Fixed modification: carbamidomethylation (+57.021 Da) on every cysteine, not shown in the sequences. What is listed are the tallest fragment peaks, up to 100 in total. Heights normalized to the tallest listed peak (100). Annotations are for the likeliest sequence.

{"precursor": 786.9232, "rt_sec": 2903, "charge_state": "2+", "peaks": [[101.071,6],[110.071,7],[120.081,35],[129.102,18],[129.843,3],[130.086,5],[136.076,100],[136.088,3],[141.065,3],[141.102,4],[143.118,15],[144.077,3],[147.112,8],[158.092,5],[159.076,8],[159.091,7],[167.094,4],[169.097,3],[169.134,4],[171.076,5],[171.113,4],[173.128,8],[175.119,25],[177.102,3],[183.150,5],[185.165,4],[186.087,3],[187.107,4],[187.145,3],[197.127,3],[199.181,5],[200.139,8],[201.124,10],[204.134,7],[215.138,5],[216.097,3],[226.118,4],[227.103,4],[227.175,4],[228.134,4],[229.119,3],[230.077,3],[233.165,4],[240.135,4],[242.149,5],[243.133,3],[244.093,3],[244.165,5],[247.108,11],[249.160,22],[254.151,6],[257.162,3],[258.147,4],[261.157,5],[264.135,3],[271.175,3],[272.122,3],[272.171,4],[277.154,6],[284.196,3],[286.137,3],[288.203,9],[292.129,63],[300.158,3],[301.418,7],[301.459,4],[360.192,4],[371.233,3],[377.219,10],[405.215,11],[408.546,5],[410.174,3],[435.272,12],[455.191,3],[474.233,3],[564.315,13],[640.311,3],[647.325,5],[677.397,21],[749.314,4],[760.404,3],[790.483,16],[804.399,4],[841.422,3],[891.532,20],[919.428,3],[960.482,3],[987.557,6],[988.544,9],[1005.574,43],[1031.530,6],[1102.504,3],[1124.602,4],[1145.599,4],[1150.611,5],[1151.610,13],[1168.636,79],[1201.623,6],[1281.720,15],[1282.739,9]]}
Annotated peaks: 175.119 = y1+ +R | 288.203 = y2+ +I | 435.272 = y3+ +F | 564.315 = y4+ +E | 677.397 = y5+ +I | 790.483 = y6+ +L | 891.532 = y7+ +T | 1005.574 = y8+ +N | 1168.636 = y9+ +Y | 1281.720 = y10+ +I | 292.129 = b3+ +GAY | 405.215 = b4+ +I | 158.092 = y1-NH3+ | 271.175 = y2-NH3+ | 987.557 = y8-H2O+ | 988.544 = y8-NH3+ | 1151.610 = y9-NH3+ | 101.071 = a2+ | 264.135 = a3+ | 377.219 = a4+ | 187.145 = internal TL-CO | 197.127 = internal TL-H2O | 199.181 = internal LI-CO | 215.138 = internal TL | 216.097 = internal NT | 227.175 = internal LI | 243.133 = internal IE | 249.160 = internal YI-CO | 277.154 = internal YI | 120.081 = Imm-F | 136.076 = Imm-Y
Candidate peptides:
#1 GAYIYNTLIEFIR: high, 99%
PTMs: none
Calculated monoisotopic mass: 1571.8348 Da
Error: -1.9 ppm
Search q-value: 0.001

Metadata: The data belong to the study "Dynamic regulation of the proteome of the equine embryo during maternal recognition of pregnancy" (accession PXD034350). The biological source of the sample is Equus caballus. Sample details: material: embryo (conceptus). The peptides come from proteins digested with trypsin. Acquired on Q Exactive HF with HCD.